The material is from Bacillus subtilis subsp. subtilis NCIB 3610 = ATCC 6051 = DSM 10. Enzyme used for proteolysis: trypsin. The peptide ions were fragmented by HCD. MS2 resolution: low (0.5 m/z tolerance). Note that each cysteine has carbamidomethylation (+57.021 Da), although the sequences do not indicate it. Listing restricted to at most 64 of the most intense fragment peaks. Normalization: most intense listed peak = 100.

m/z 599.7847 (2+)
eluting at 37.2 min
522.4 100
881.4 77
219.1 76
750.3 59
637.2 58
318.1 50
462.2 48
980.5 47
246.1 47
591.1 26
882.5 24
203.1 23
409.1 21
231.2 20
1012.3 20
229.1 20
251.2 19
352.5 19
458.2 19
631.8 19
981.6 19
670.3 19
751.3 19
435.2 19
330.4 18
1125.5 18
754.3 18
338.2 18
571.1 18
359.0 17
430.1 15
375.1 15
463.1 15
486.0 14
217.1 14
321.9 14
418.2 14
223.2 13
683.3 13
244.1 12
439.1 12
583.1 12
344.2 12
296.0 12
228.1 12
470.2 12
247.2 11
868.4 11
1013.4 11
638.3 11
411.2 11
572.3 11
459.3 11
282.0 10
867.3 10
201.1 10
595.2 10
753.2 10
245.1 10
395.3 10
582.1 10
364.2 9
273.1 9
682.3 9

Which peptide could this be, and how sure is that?
SMVMIDSPYR - 99%

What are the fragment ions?
338.2	y2
435.2	y3
522.4	y4
637.2	y5
750.3	y6
881.4	y7
980.5	y8
219.1	b2
318.1	b3
418.2	y3-NH3
201.1	b2-H2O
638.3	y5 iso1
751.3	y6 iso1
882.5	y7 iso1
981.6	y8 iso1

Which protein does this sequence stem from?
Polyketide synthase PksR (pksR, O31784), residues 2326 to 2335.

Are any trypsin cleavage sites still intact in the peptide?
Zero.

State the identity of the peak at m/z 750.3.
That peak, m/z 750.3, is y6: the last 6 residues (IDSPYR), charge 1+.